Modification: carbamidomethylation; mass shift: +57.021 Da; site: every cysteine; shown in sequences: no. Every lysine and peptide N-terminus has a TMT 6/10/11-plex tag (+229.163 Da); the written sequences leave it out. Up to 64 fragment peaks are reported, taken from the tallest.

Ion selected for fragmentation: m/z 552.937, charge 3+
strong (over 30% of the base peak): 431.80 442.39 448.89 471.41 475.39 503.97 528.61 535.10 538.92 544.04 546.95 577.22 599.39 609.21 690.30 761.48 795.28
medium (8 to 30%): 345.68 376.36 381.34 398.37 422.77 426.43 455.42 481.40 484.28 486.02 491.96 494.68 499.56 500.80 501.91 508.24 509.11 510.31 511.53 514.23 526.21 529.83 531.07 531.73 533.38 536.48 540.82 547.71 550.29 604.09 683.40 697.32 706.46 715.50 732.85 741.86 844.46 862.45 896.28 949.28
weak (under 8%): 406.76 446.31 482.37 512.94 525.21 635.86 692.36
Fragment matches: y(4) at 442.39, y(5) at 609.21, y(6) at 795.28, y(6)^2 at 398.37, y(7) at 896.28, y(7)^2 at 448.89, y(8)^2 at 484.28, y(9)^2 at 540.82, b(2) at 446.31, b(3) at 577.22, b(4) at 690.30, b(5) at 761.48, b(6) at 862.45, b(6)^2 at 431.80, b(7)^2 at 525.21, b(10)^2 at 692.36, b(11)^2 at 741.86, y(6)-H3PO4 at 697.32, b(8)-H2O^2 at 599.39, b(10)-H2O^2 at 683.40, precursor-H2O^3 at 546.95
Candidate: SEMIATWS(ph)PAVR
Certainty: secure, 99%
Not ruled out: nothing close
Protein's organism: Homo sapiens
Neutral mass: 1655.789 Da

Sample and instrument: Species of origin: Homo sapiens. The sample: strain: HEK293T; material: cells; extract: phosphopeptide enrichment (Fe-NTA); fraction: 6. Digestion: trypsin. The instrument was Orbitrap Fusion Lumos, and the fragmentation method was CID. Fragments were measured at unit resolution, so match them within 0.5 m/z.